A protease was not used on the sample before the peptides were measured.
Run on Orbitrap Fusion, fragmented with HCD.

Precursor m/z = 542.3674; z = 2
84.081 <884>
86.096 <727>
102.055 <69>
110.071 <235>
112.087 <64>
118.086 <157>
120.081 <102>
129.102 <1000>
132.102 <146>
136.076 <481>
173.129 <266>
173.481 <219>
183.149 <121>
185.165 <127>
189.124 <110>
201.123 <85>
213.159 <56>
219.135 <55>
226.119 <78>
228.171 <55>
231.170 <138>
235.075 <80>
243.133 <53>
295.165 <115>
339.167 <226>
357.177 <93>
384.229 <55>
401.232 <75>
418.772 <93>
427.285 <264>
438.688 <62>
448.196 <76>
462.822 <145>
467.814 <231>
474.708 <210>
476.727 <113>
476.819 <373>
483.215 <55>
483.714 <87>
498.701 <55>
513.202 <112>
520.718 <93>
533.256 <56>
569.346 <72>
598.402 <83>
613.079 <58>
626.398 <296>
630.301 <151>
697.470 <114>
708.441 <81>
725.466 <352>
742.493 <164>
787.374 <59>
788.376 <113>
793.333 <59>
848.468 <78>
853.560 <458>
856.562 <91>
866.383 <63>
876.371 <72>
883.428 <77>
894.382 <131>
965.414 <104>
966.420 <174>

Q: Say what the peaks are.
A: 132.102 (y1); 231.170 (y2); 856.562 (y7); 228.171 (b2); 626.398 (b5); 725.466 (b6); 853.560 (b7); 427.285 (b7 2+); 476.819 (b8 2+); 213.159 (y2-H2O); 708.441 (b6-NH3); 418.772 (b7-NH3 2+); 467.814 (b8-H2O 2+); 598.402 (a5); 697.470 (a6); 84.081 (immonium K-NH3); 86.096 (immonium L/I); 102.055 (immonium E); 112.087 (immonium R-NH3)

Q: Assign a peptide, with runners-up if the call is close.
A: KVLREVKVL (near certain)

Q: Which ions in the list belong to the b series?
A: b2, b5, b6, b7 and b8.

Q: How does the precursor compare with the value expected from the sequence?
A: +2.5 ppm, based on a calculated m/z of 542.3661.